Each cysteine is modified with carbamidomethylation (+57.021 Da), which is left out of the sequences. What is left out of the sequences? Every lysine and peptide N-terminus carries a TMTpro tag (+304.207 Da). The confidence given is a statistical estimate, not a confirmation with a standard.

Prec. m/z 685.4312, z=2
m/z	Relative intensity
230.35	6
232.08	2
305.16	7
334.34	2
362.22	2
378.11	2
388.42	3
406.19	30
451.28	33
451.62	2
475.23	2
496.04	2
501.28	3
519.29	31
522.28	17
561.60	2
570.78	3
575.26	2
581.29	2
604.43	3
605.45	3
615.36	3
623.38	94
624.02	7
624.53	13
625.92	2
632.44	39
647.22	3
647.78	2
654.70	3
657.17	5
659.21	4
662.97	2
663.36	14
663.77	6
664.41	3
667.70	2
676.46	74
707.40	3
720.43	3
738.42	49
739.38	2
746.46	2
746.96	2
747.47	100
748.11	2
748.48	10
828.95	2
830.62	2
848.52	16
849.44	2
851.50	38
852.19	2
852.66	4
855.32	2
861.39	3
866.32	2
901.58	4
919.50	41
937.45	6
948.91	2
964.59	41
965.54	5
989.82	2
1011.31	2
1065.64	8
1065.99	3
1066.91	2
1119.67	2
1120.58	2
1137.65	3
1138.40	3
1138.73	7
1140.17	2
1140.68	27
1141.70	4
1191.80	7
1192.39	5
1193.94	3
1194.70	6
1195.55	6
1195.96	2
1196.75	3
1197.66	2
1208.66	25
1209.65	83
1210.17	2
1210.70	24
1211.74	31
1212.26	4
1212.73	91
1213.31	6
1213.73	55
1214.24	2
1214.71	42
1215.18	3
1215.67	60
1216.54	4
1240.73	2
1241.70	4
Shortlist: {"TLLDTAK": "near certain, 99%"}
PTMs: only the fixed ones; Formula: C49[13C]14H110N10[15N]4O18; Precursor error: +0.4 ppm; Matched intensity: 48%; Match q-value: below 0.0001; Neutral mass: 1368.848 Da
Annotated peaks:
b4	747.47
y3	623.38
precursor-H2O++	676.46
y4	738.42
y6	964.59
b6	919.50
b3	632.44
y5	851.50
y1	451.28
b2	519.29
b1	406.19
y2	522.28
b5	848.52
y6 13C	965.54
b6-H2O	901.58
y3-H2O	605.45
y4-H2O	720.43
a3	604.43
b2-H2O	501.28
y4 13C	739.38
b5 13C	849.44

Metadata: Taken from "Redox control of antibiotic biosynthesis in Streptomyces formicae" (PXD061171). Origin (species): Streptomyces formicae. Sample conditions: material: whole-cell biomass; medium: SFM agar; time: 5 days growth. Protease used: trypsin. Instrument: Orbitrap Eclipse (fragmentation by CID). MS2 resolution: low (0.5 m/z tolerance).